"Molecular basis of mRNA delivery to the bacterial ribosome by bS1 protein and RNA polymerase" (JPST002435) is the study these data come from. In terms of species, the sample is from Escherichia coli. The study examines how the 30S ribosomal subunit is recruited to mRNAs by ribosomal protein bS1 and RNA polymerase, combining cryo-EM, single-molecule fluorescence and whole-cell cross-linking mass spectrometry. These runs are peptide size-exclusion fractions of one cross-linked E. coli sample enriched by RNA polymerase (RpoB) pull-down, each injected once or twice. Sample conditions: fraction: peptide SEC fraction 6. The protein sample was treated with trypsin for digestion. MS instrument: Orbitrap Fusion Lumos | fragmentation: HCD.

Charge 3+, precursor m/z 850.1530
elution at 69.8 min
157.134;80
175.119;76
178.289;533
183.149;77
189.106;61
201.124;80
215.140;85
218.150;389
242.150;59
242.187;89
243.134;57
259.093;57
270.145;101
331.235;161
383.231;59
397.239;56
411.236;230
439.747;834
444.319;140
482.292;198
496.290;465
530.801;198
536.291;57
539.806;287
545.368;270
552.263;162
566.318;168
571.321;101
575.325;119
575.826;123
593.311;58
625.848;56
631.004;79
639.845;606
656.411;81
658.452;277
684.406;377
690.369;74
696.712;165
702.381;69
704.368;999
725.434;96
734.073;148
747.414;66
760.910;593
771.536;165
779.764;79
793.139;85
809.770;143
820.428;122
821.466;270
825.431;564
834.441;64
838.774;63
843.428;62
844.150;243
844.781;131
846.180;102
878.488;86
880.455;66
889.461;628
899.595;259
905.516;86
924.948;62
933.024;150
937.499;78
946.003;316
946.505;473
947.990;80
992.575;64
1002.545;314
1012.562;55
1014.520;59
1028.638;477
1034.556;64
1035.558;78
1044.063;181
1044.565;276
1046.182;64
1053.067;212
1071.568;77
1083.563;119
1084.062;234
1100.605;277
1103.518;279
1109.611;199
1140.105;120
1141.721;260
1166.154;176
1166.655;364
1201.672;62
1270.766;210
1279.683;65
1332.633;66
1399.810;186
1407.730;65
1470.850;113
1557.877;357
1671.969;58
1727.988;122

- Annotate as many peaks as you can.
  218.150 is y2, 331.235 is y3, 444.319 is y4, 545.368 is y5, 658.452 is y6, 771.536 is y7, 899.595 is y8, 1028.638 is y9, 1141.721 is y10, 1270.766 is y11, 1399.810 is y12, 1470.850 is y13, 1557.877 is y14, 1727.988 is y16, 933.024 is y17++, 571.321 is b5, 684.406 is b6, 821.466 is b7, 411.236 is b7++, 878.488 is b8, 439.747 is b8++, 496.290 is b9++, 539.806 is b10++, 575.325 is b11++, 639.845 is b12++, 1407.730 is b13, 704.368 is b13++, 760.910 is b14++, 825.431 is b15++, 889.461 is b16++, 946.003 is b17++, 1002.545 is b18++, 1053.067 is b19++, 1109.611 is b20++, 1166.154 is b21++, 1201.672 is b22++, 201.124 is y2-NH3, 530.801 is b10-H2O++, 566.318 is b11-H2O++, 880.455 is b16-H2O++, 1044.063 is b19-H2O++, 1044.565 is b19-NH3++, 1100.605 is b20-H2O++, 656.411 is a6, 844.150 is p-H2O+++, 215.140 is IT internal, 242.150 is QL internal, 243.134 is EI internal, 259.093 is EE internal, 575.826 is b11++ isotope, 946.505 is b17++ isotope, 1166.655 is b21++ isotope

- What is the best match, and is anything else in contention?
  TRAEILHGISAEELEQLITLIAK
Confidence: 99%

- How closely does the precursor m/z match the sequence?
  Theoretical m/z = 850.1497, thus error = +3.9 ppm.